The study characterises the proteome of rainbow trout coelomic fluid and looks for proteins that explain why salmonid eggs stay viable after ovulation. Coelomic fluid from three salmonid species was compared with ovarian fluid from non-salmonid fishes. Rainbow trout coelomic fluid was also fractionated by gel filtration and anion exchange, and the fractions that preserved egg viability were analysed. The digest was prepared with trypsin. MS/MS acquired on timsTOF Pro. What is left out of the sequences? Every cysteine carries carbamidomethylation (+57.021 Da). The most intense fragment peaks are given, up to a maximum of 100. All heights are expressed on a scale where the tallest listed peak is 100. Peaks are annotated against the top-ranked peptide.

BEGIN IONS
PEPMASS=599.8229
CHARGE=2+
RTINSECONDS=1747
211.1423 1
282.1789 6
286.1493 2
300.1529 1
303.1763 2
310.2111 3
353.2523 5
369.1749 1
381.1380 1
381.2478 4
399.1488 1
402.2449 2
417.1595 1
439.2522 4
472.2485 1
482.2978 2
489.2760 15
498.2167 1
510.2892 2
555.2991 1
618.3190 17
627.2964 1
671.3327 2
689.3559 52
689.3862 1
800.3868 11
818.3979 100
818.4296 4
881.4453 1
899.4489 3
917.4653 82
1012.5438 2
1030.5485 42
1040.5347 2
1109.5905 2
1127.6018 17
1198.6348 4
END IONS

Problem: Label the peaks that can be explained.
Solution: 303.1763: y2 +QR, 402.2449: y3 +V, 489.2760: y4 +S, 618.3190: y5 +E, 689.3559: y6 +A, 818.3979: y7 +E, 917.4653: y8 +V, 1030.5485: y9 +L, 1127.6018: y10 +P, 282.1789: b3 +APL, 381.2478: b4 +V, 510.2892: b5 +E, 286.1493: y2-NH3, 472.2485: y4-NH3, 800.3868: y7-H2O, 899.4489: y8-H2O, 1012.5438: y9-H2O, 1109.5905: y10-H2O, 555.2991: y10-H2O 2+, 353.2523: a4, 482.2978: a5, 1198.6348: precursor, 211.1423: internal PL, 300.1529: internal VEA, 310.2111: internal PLV, 417.1595: internal EAES, 439.2522: internal PLVE

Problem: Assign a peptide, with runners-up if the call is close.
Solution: APLVEAESVQR
How sure: 99%

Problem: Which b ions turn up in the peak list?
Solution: b3, b4 and b5.

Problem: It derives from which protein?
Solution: Alpha-2-macroglobulin-like isoform X1 (LOC113058412, A0A6P6LBY7, Carassius auratus), residues 90 to 100 (other genes whose proteins hold it: 4).